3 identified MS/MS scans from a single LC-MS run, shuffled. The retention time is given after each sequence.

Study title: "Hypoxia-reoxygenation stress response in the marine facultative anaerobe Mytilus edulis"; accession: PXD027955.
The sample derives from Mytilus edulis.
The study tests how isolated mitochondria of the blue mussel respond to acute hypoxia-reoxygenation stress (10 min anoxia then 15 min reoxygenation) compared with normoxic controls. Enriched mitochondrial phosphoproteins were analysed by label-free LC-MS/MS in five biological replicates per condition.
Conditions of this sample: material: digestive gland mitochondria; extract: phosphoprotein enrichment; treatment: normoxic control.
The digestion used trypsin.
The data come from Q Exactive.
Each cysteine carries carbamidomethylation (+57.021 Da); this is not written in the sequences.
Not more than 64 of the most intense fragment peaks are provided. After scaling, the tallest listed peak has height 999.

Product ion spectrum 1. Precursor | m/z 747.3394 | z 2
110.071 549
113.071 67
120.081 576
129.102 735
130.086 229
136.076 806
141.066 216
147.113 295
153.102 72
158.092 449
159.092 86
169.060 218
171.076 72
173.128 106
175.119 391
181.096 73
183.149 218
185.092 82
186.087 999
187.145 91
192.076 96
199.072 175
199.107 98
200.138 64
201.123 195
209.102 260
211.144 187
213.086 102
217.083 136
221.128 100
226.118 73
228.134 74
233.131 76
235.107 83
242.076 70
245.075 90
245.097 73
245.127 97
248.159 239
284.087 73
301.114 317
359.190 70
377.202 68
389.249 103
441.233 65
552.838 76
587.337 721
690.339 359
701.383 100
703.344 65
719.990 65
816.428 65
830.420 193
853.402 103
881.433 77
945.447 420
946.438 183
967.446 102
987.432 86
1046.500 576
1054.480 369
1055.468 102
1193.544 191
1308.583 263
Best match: NADFTN[+0.9840]ENPLETK
Chance of being right: 0.99
Next best: -
Assigned peaks:
147.11,y1
248.16,y2
377.20,y3
587.34,y5
701.38,y6
830.42,y7
945.45,y8
1046.50,y9
1308.58,y11
186.09,b2
301.11,b3
129.10,y1-18
130.09,y1-17
359.19,y3-18
169.06,b2-17
284.09,b3-17
158.09,a2
183.15,internal-PL-28
199.07,internal-TN[+0.9840]-18
211.14,internal-PL
217.08,internal-TN[+0.9840]
245.08,internal-N[+0.9840]E
441.23,internal-PLET
120.08,imm(F)
RT (min): 77.9

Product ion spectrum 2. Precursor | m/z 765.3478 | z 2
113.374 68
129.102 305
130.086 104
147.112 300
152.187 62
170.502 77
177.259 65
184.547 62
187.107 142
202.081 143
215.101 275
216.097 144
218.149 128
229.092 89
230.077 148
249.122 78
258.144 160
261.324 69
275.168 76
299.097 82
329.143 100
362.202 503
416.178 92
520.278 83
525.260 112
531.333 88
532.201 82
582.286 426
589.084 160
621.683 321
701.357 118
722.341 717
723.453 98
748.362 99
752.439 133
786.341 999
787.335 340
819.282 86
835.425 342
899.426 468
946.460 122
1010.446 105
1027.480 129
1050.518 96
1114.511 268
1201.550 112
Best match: VN[+0.9840]NSSQIGM[+15.9949]GYSQK
Chance of being right: 0.98
Next best: -
Assigned peaks:
147.11,y1
275.17,y2
362.20,y3
525.26,y4
582.29,y5
786.34,y7
899.43,y8
1027.48,y9
1114.51,y10
1201.55,y11
215.10,b2
329.14,b3
416.18,b4
129.10,y1-18
130.09,y1-17
258.14,y2-17
722.34,y7-64
835.43,y8-64
1010.45,y9-17
1050.52,y10-64
187.11,a2
202.08,internal-NS
216.10,internal-SQ
230.08,internal-N[+0.9840]N
RT (min): 38.3

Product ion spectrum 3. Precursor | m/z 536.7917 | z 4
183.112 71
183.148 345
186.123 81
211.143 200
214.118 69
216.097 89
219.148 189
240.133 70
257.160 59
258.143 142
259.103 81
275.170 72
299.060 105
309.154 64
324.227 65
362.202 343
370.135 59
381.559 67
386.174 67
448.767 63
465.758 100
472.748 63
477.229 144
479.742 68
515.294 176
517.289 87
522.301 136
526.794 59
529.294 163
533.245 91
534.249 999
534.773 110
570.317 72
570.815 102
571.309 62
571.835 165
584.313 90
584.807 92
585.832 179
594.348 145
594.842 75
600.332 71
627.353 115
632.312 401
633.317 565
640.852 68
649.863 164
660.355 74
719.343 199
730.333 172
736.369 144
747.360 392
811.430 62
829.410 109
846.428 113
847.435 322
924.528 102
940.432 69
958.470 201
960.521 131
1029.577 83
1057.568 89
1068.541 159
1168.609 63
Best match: VFNRN[+0.9840]SKPIIQVNVGDSQK
Chance of being right: 0.85
Next best: VFN[+0.9840]RNSKPIIQVNVGDSQK, probability 0.15
Assigned peaks (best match):
275.17,y2
362.20,y3
477.23,y4
534.25,y5
633.32,y6
747.36,y7
846.43,y8
517.29,b4
632.31,b5
719.34,b6
847.44,b7
472.75,b8(2+)
1057.57,b9
529.29,b9(2+)
585.83,b10(2+)
649.86,b11(2+)
257.16,y2-18
258.14,y2-17
730.33,y7-17
640.85,b11-18(2+)
219.15,a2
1029.58,a9
183.15,internal-PI-28
186.12,internal-VN-28
211.14,internal-PI
214.12,internal-VN
216.10,internal-SQ
324.23,internal-PII
386.17,internal-NRN[+0.9840]
533.25,internal-FNRN[+0.9840]
RT (min): 63.6